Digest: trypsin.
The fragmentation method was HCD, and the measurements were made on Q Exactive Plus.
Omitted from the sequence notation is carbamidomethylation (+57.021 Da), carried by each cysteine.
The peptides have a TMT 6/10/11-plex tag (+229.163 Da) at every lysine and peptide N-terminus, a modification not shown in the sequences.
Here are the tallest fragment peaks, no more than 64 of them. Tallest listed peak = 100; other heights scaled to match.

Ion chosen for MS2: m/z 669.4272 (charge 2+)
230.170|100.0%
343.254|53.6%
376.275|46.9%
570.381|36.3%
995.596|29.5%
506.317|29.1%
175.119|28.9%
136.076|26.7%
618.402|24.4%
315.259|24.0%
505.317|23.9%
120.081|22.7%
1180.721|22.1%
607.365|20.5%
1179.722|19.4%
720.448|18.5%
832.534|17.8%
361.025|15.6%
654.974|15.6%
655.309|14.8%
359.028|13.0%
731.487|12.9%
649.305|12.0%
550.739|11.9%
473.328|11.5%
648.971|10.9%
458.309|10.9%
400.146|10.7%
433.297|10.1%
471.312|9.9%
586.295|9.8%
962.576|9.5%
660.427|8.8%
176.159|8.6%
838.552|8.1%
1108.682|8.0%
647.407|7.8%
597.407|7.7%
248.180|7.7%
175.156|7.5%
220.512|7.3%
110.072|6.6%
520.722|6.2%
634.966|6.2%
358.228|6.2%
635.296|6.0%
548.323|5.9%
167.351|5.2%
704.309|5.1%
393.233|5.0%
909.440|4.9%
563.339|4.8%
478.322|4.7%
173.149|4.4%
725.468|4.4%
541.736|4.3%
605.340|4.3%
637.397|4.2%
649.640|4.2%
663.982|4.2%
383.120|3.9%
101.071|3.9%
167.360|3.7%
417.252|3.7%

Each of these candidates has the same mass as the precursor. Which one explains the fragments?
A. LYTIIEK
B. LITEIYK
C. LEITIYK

(A)
Matched b and y ion counts: 11 for A, 4 for B and 4 for C.

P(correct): 99%
Assignments:
Y immonium	136.076
tag ion	230.170
a1	315.259
b1	343.254
y1	376.275
a2	478.322
y2	505.317
b2	506.317
b3	607.365
y3	618.402
b4	720.448
y4	731.487
y5	832.534
b6	962.576
y6	995.596